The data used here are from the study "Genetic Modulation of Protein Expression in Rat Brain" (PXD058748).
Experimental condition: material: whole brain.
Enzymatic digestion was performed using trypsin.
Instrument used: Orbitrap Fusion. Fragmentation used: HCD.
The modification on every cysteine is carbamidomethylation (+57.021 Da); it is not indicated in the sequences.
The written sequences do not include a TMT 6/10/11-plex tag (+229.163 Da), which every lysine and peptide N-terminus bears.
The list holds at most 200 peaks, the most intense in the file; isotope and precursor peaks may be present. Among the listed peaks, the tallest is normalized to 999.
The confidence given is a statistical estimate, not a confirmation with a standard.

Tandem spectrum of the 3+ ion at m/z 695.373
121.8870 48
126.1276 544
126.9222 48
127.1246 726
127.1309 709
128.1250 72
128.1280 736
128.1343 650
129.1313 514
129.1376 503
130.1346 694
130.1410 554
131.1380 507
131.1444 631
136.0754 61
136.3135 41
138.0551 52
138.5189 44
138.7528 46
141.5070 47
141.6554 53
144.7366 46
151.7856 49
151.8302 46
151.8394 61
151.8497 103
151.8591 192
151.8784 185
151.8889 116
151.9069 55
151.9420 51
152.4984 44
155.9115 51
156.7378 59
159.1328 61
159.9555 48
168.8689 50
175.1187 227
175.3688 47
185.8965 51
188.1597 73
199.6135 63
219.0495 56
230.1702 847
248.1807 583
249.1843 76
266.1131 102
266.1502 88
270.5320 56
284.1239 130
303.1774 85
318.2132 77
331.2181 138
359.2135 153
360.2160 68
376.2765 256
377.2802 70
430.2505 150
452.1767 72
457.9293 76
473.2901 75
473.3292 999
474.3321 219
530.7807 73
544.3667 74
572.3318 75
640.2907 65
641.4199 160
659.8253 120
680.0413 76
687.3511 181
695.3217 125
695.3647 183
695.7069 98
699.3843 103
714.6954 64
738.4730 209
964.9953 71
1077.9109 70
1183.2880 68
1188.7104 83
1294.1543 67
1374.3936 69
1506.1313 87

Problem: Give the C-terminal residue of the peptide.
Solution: Lysine [K].

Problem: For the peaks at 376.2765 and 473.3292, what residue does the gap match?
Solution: Gap of 97.0527 observed, consistent with residue mass 97.0528 for proline (P).

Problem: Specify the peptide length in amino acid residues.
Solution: 16 residues long.

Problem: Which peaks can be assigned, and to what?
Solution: 376.2765 y1+ | 473.3292 y2+ | 544.3667 y3+ | 641.4199 y4+ | 738.4730 y5+ | 699.3843 y11++ | 359.2135 b1+ | 430.2505 b2+ | 687.3511 b5+ | 331.2181 a1+ | 473.2901 a3+ | 266.1502 int PPA | 230.1702 intact tag | 126.1276 tag reporter | 127.1246 tag reporter | 127.1309 tag reporter | 128.1250 tag reporter | 128.1280 tag reporter | 128.1343 tag reporter | 129.1313 tag reporter | 129.1376 tag reporter | 130.1346 tag reporter | 130.1410 tag reporter | 131.1380 tag reporter | 131.1444 tag reporter | 360.2160 b1+ iso1 | 377.2802 y1+ iso1 | 474.3321 y2+ iso1

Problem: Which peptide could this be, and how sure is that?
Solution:
#1 EAAADTSGREEPPAPK	0.99